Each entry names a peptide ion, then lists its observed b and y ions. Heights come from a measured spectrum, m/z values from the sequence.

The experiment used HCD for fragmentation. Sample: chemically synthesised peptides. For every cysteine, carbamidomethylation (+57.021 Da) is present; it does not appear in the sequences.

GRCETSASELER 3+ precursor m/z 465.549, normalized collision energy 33
175.12 41 y1
209.13 2 y3 2+
214.13 7 b2
252.11 2 b4 2+
302.63 7 b5 2+
304.16 21 y2
317.16 3 y5 2+
374.16 8 b3
417.25 66 y3
503.20 25 b4
546.29 38 y4
604.25 14 b5
633.32 100 y5
691.28 23 b6
704.36 39 y6
762.32 15 b7
791.39 20 y7
849.35 4 b8
892.44 1 y8
978.39 3 b9

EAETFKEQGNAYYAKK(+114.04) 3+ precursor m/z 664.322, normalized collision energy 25
201.09 16 b2
261.16 11 y1
312.18 6 y4 2+
330.13 6 b3
389.25 14 y2
393.71 14 y5 2+
429.23 5 y6 2+
431.18 3 b4
460.29 37 y3
486.25 2 y7 2+
510.74 1 b9 2+
514.76 2 y8 2+
567.76 7 b10 2+
578.25 2 b5
578.79 1 y9 2+
603.28 16 b11 2+
623.35 100 y4
643.31 1 y10 2+
684.81 3 b12 2+
706.34 1 b6
707.36 17 y11 2+
780.89 23 y12 2+
786.41 63 y5
831.42 37 y13 2+
835.38 3 b7
857.45 24 y6
895.94 31 y14 2+
931.46 5 y15 2+
963.44 3 b8
971.49 3 y7
1020.46 3 b9
1028.52 6 y8
1134.51 2 b10
1205.54 6 b11
1285.62 1 y10
1368.61 1 b12

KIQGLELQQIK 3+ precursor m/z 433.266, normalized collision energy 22
147.11 18 y1
214.14 3 b4 2+
242.19 4 b2
258.66 7 y4 2+
260.20 13 y2
270.68 6 b5 2+
315.20 37 y5 2+
335.20 12 b6 2+
370.24 21 b3
379.72 5 y6 2+
388.26 26 y3
391.74 5 b7 2+
427.27 85 b4
436.27 2 y7 2+
455.77 6 b8 2+
464.78 4 y8 2+
516.31 87 y4
519.80 7 b9 2+
528.81 2 y9 2+
540.35 71 b5
576.34 2 b10 2+
629.40 98 y5
669.39 100 b6
758.44 49 y6
782.48 10 b7
910.54 2 b8
1038.59 5 b9

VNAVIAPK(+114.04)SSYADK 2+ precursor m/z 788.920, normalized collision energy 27
147.11 2 y1
214.12 21 b2
262.14 3 y2
285.16 74 b3
333.18 3 y3
384.22 31 b4
497.31 11 b5
505.25 20 y8 2+
540.77 13 y9 2+
568.35 8 b6
583.27 3 y5
597.31 5 y10 2+
670.30 9 y6
682.36 5 y12 2+
739.39 3 y13 2+
912.44 5 y7
1009.49 100 y8
1080.53 90 y9
1193.62 73 y10
1292.68 12 y11
1363.72 7 y12

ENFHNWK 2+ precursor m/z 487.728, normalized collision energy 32
147.11 85 y1
244.09 45 b2
292.65 37 y4 2+
333.19 48 y2
366.18 46 y5 2+
423.21 26 y6 2+
447.24 100 y3
528.22 17 b4
584.29 98 y4
642.26 24 b5
731.36 52 y5
828.34 21 b6
845.41 15 y6

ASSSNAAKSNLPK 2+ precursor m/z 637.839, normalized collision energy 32
147.11 10 y1
159.08 14 b2
244.17 100 y2
357.25 7 y3
447.18 3 b5
471.77 12 y9 2+
515.29 23 y10 2+
518.22 11 b6
558.32 24 y5
558.80 36 y11 2+
589.26 2 b7
602.32 28 y12 2+
686.42 23 y6
717.35 2 b8
757.46 33 y7
828.49 25 y8
918.43 10 b10
942.54 24 y9
1029.57 13 y10
1031.51 32 b11
1116.60 11 y11

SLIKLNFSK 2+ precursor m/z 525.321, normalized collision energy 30
147.11 17 y1
201.12 59 b2
234.14 29 y2
314.21 5 b3
368.72 2 y6 2+
381.21 26 y3
425.26 52 y7 2+
481.81 5 y8 2+
669.43 3 b6
736.44 88 y6
816.50 3 b7
849.52 100 y7
903.53 6 b8
962.60 2 y8

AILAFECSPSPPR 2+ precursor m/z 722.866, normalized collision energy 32
175.12 5 y1
185.13 100 b2
272.17 5 y2
298.21 70 b3
369.22 23 y3
400.69 2 y7 2+
456.26 6 y4
516.32 3 b5
538.75 5 y9 2+
553.31 50 y5
630.81 2 y11 2+
640.34 34 y6
645.36 2 b6
800.37 60 y7
929.41 59 y8
1076.48 86 y9
1147.52 66 y10
1260.60 28 y11

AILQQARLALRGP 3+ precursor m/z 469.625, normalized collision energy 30
185.13 7 b2
427.27 2 y8 2+
491.30 8 y9 2+
555.33 24 y10 2+
611.87 100 y11 2+
668.41 4 y12 2+